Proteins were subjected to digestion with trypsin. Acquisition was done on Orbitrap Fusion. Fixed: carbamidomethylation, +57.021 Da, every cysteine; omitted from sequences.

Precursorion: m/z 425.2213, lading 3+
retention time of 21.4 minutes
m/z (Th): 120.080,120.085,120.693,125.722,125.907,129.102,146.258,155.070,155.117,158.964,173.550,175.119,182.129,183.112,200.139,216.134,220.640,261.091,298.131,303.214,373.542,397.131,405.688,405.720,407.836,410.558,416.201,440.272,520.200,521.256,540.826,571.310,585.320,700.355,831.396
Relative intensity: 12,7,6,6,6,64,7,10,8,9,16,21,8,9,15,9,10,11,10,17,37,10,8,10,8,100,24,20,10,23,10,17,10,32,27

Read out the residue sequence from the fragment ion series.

In neutral form, the 3+ precursor at m/z 425.2213 has a mass of 1272.642 Da.

y series, C-terminal end first, starting from the mass of water plus a proton (19.018):
y1 175.119: +156.101 = R
y2 303.214: +128.095 = K
y3 440.272: +137.058 = H
y4 571.310: +131.038 = M
y5 700.355: +129.045 = E
y6 831.396: +131.041 = M
MH+ - last y ion: 442.25 = a gap, not read here

Combined: [442.25 Da]MEMHKR. These steps give only the mass of each gap.

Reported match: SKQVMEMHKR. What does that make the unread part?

- SKQV: calculated 442.254, observed 442.25
Its calculated mass is 1272.643 Da, and the precursor gives 1272.642.

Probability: 99%
Fragment assignments: 175.119: y1+, 216.134: b2+, 220.640: y3++, 303.214: y2+, 416.201: y6++, 440.272: y3+, 521.256: y8-NH3++, 571.310: y4+, 700.355: y5+, 831.396: y6+